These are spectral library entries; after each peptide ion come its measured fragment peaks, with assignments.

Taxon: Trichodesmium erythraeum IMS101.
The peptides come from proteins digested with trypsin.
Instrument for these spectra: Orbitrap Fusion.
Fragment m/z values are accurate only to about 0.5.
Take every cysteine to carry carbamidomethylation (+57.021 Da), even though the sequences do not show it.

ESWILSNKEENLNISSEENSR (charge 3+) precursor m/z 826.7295
159.02 410 imm W
186.97 81
200.05 90
376.18 83 y3
385.07 253 b3-H2O
386.08 94 b3-H2O iso1
403.12 117 b3
470.22 130
498.10 96 b4-H2O
505.17 164 y4
599.84 72 b10-H2O²⁺
614.19 114
634.17 93 y5
703.33 99
721.23 347 y6
722.18 189
754.16 75
769.43 98
788.30 75
790.26 95 y7-H2O
806.23 129
808.22 999 y7
809.30 432 y7 iso1
810.32 86
812.53 99
815.25 137
816.31 88
816.66 87
852.24 96
921.32 295 y8
922.29 105 y8 iso1
928.40 75
958.42 82 b8
982.37 87 y17²⁺
1035.36 337 y9
1036.35 252 y9 iso1
1042.46 101
1087.40 80 b9
1148.42 91 y10
1392.52 84
Match confidence: high, 99%

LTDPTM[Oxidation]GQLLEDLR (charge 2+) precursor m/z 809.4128
175.03 261 y1
185.01 220
197.09 273 b2-H2O
199.04 260
284.08 223
288.16 999 y2
479.05 224
532.18 293 y4
555.25 273
583.53 378
604.19 256
613.19 299
618.78 252
641.49 350
645.24 521 y5
663.09 363
692.07 301
693.14 231
699.17 521
718.20 657
721.01 318
723.86 366
730.06 496
732.27 301 b7
740.14 245
758.39 470 y6
782.50 230
793.14 418
869.22 299
932.33 255
943.42 641 y8
944.33 275 y8 iso1
945.48 275
954.30 244
973.40 357 b9
1026.52 249
1027.41 399
1115.84 230
1128.52 236
1226.49 218
Match confidence: high, 99%

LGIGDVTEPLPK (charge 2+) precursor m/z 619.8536
129.11 123 y1-H2O
136.02 144
143.12 174 a2
147.02 167 y1
171.01 262 b2
173.02 117
175.05 162
183.14 155
226.14 212 y2-H2O
235.05 102
244.10 830 y2
245.10 131
272.05 103
286.04 113
303.12 367
314.07 122
343.11 112 y6²⁺
411.13 105
427.16 100
441.14 116
454.22 861 y4
455.20 248 y4 iso1
484.19 114
515.19 116
517.11 101
518.21 115
565.25 160 y5-H2O
583.29 118 y5
614.20 100
684.29 416 y6
685.25 172 y6 iso1
712.23 114
780.32 99
783.37 222 y7
898.38 220 y8
899.50 99 y8 iso1
955.43 999 y9
956.38 444 y9 iso1
1125.51 161 y11
1126.53 106 y11 iso1
Match confidence: high, 99%